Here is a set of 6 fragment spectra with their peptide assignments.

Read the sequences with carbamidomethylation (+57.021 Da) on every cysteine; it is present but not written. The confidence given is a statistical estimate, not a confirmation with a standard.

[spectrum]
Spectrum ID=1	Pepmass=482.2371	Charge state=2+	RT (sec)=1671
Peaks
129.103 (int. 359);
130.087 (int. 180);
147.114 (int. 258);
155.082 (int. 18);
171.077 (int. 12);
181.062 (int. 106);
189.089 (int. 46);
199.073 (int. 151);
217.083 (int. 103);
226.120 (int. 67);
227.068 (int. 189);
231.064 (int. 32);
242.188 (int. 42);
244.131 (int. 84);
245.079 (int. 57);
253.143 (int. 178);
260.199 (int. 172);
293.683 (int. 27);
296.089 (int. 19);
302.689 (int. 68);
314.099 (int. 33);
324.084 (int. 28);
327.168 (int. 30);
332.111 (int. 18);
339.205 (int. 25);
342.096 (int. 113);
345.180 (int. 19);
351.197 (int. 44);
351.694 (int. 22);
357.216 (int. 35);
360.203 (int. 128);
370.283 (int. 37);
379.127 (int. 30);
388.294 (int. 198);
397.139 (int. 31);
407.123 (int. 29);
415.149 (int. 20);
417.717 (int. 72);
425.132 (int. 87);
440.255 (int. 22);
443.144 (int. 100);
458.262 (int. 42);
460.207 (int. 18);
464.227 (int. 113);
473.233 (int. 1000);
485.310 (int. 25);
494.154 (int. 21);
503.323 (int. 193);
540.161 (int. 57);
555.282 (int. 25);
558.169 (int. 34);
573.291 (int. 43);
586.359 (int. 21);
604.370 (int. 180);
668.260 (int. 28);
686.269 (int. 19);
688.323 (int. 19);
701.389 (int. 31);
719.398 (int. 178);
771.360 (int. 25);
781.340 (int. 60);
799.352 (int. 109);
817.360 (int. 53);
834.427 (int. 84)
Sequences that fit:
  EDDTDKLK	very high
Protein's organism: Homo sapiens; Order not shown by the fragments: none
Assigned peaks: p-H2O++ 473.233, y1-H2O+ 129.103, y1+ 147.114, y3+ 388.294, y4+ 503.323, b2-H2O+ 227.068, y1-NH3+ 130.087, y5+ 604.370, y6+ 719.398, y2+ 260.199, y6++ 360.203, b3-H2O+ 342.096, b7-H2O+ 799.352, a2+ 217.083, b4-H2O+ 443.144, internal DK 244.131, y7+ 834.427, y7++ 417.717, y5++ 302.689, b2+ 245.079, b7+ 817.360, y6-H2O++ 351.197, y2-H2O+ 242.188, internal TDKL 458.262, y3-H2O+ 370.283, internal DKL 357.216, b5-H2O+ 558.169, internal DD 231.064, y6-H2O+ 701.389, internal TDK-H2O 327.168, y5-H2O++ 293.683, y4-H2O+ 485.310, y5-H2O+ 586.359, b6-H2O+ 686.269, internal TDK 345.180, a3+ 332.111, internal DTDK 460.207

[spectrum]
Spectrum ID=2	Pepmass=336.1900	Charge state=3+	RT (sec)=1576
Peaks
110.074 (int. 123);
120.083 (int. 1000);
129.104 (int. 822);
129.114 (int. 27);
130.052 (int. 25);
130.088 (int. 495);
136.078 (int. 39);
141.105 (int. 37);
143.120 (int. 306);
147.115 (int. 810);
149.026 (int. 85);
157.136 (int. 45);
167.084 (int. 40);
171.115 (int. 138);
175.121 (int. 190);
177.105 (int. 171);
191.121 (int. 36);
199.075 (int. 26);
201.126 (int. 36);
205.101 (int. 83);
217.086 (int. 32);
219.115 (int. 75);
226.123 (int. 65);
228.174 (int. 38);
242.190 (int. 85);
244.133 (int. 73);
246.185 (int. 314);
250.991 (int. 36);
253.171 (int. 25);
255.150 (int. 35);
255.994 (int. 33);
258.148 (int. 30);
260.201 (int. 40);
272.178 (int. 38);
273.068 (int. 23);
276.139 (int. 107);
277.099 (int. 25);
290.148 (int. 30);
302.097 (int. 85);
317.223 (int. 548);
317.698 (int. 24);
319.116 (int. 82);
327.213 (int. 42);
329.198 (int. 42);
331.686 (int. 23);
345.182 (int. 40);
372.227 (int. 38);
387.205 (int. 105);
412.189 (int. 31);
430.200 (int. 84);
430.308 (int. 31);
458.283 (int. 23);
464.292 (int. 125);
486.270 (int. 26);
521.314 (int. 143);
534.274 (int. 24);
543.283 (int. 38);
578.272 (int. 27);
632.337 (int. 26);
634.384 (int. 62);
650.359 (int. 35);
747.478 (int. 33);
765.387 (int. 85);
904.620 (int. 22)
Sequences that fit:
  LKDEGFAVK	high
Protein's organism: Homo sapiens; Order not shown by the fragments: L1-K2
Assigned peaks: imm F 120.083, y1-H2O+ 129.104, y1+ 147.115, y3+ 317.223, y1-NH3+ 130.088, y2+ 246.185, internal AV-CO 143.120, internal GF-CO 177.105, y5+ 521.314, internal AV 171.115, y4+ 464.292, internal GFA 276.139, b2+ 242.190, y7+ 765.387, internal KDEG 430.200, internal GF 205.101, internal FA 219.115, internal KD 244.133, y2-H2O+ 228.174, b5+ 543.283, internal FA-CO 191.121, y6+ 650.359

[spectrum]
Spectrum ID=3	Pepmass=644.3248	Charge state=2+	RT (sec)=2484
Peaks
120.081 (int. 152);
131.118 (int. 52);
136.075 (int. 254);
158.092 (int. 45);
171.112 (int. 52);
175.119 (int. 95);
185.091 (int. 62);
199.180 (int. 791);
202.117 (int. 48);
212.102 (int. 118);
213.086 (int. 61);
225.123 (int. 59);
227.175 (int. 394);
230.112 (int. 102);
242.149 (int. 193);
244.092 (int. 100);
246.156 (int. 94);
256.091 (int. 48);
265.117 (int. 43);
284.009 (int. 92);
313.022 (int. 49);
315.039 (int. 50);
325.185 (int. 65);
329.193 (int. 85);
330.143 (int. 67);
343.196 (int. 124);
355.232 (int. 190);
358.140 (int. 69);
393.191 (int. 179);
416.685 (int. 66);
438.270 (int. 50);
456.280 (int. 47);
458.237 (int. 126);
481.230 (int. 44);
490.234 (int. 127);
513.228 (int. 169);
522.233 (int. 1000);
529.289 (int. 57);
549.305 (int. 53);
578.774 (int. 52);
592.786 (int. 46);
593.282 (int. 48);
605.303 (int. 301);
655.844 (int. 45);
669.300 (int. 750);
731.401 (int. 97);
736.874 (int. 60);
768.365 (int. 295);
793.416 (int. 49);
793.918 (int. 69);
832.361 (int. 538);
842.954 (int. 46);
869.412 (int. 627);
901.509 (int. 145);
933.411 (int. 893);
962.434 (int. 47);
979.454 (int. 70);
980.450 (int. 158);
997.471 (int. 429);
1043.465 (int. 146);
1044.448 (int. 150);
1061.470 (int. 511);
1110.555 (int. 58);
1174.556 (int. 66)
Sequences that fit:
  ILQTYFEM[Oxidation]AR	very high
Protein's organism: Homo sapiens; Order not shown by the fragments: none
Assigned peaks: y4+ 522.233, y7+ 933.411, a2+ 199.180, y5+ 669.300, y7-CH4SO+ 869.412, y6+ 832.361, y8+ 1061.470, y8-CH4SO+ 997.471, b2+ 227.175, y5-CH4SO+ 605.303, y6-CH4SO+ 768.365, imm Y 136.075, internal LQ 242.149, b3+ 355.232, y3+ 393.191, imm F 120.081, y8-NH3+ 1044.448, y8-H2O+ 1043.465, y4-CH4SO+ 458.237, internal LQT 343.196, internal QT-H2O 212.102, internal QT 230.112, y1+ 175.119, y2+ 246.156, y3-CH4SO+ 329.193, y9+ 1174.556, y6++ 416.685, internal LQT-H2O 325.185, y9-CH4SO+ 1110.555, y9-H2O++ 578.774, b4-H2O+ 438.270, internal QT-CO 202.117, b4+ 456.280, y1-NH3+ 158.092, internal TY 265.117

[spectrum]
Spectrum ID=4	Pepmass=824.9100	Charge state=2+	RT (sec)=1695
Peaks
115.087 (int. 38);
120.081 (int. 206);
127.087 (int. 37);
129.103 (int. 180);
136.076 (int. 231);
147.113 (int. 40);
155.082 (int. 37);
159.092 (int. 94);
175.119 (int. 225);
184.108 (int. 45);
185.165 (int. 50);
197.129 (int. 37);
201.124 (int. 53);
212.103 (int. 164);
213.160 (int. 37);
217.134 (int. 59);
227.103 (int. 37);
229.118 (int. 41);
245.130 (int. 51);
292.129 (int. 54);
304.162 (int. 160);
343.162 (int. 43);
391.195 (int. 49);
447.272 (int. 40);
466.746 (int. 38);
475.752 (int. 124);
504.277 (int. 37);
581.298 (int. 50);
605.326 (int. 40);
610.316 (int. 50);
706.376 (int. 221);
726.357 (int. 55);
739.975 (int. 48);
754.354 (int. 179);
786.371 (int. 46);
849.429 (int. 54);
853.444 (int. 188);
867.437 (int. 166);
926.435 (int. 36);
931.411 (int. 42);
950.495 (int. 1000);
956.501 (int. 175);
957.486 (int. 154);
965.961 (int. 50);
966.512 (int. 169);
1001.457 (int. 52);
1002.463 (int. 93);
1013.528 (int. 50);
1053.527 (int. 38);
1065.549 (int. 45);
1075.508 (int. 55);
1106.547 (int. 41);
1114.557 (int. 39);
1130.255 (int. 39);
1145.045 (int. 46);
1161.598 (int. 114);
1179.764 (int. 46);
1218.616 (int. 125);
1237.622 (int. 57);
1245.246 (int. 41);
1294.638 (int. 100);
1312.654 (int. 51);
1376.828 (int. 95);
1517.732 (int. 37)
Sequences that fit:
  [Acetyl]-VSTTGPNPFTTLTDR	very high
Protein's organism: Homo sapiens; Order not shown by the fragments: V1-S2, P6-N7, T13-D14
Assigned peaks: y8+ 950.495, y1+ 175.119, y6+ 706.376, imm F 120.081, y7+ 853.444, internal PN 212.103, y11+ 1218.616, y8++ 475.752, y10+ 1161.598, internal PF-CO 217.134, a2+ 201.124, internal PF 245.130, y10++ 581.298, y3+ 391.195, internal PN-CO 184.108, b2+ 229.118, y5+ 605.326, y8-H2O++ 466.746, internal GP 155.082, internal GP-CO 127.087, y4+ 504.277, b9-NH3+ 926.435

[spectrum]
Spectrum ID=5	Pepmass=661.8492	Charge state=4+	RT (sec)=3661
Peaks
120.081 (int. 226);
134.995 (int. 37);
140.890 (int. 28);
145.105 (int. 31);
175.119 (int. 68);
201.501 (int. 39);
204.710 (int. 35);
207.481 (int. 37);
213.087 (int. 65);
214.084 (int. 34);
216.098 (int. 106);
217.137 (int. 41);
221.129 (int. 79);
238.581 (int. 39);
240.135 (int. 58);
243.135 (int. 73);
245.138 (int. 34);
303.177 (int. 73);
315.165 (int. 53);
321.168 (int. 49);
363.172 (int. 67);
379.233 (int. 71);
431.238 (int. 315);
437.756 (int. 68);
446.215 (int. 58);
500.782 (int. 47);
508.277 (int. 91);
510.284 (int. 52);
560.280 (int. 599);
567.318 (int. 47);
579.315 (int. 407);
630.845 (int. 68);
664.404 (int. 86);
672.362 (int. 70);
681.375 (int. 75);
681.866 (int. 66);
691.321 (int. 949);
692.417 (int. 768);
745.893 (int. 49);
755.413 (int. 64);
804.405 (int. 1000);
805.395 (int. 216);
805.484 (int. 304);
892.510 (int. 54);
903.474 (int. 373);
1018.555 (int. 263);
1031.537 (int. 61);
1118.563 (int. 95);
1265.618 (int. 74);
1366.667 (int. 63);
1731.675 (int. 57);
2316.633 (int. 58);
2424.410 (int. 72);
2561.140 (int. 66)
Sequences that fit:
  PPLAEALLSGSLETFSQVLMEQQR	very high
Protein's organism: Homo sapiens; Order not shown by the fragments: P1-A4, G10-F15
Assigned peaks: y6+ 804.405, y5+ 691.321, y4+ 560.280, b6+ 579.315, y7+ 903.474, y3+ 431.238, b8+ 805.484, b11-H2O+ 1018.555, imm F 120.081, internal SQ 216.098, y9+ 1118.563, b5+ 508.277, y2+ 303.177, internal LE 243.135, b4+ 379.233, y1+ 175.119, y8+ 1031.537, b9+ 892.510, internal SQV 315.165

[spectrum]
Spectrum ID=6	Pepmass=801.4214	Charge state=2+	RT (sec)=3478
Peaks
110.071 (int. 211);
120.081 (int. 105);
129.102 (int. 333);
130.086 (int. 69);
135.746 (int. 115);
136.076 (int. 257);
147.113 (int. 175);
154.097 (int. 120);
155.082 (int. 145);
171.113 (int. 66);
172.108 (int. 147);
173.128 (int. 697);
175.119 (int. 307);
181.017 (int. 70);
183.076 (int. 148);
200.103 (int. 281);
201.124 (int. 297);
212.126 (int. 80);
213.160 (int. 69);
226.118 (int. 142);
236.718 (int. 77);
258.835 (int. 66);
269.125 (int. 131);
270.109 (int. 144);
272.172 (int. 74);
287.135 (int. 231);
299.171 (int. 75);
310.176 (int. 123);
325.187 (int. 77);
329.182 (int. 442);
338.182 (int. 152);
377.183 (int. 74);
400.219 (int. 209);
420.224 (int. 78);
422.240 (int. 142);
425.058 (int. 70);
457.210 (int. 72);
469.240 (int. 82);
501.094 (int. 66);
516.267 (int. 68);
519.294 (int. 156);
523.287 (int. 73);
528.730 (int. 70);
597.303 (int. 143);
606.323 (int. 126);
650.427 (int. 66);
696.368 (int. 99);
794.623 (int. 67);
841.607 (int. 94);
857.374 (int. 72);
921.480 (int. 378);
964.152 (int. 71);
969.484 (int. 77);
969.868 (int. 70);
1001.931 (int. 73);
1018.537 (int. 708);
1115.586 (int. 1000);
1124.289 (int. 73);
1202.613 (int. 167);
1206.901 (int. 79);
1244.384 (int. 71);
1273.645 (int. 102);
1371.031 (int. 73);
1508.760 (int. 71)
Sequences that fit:
  TVQASPPPQVTWYK	very high
Protein's organism: Homo sapiens; Order not shown by the fragments: T1-V2, P8-Q9, T11-W12
Assigned peaks: y9+ 1115.586, y8+ 1018.537, a2+ 173.128, b3+ 329.182, y7+ 921.480, y1-H2O+ 129.102, b2+ 201.124, internal QA 200.103, imm Y 136.076, internal QAS 287.135, b4+ 400.219, y1+ 147.113, y10+ 1202.613, internal PPPQV 519.294, internal QA-CO 172.108, y4+ 597.303, internal PQ 226.118, internal PPQV 422.240, internal QAS-H2O 269.125, y2+ 310.176, y11+ 1273.645, y5+ 696.368, b5-H2O+ 469.240, internal PPPQ 420.224, internal PQV 325.187, internal VQA 299.171, internal PPQVT 523.287, y1-NH3+ 130.086

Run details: The sample comes from Homo sapiens. MS/MS fragmentation: HCD.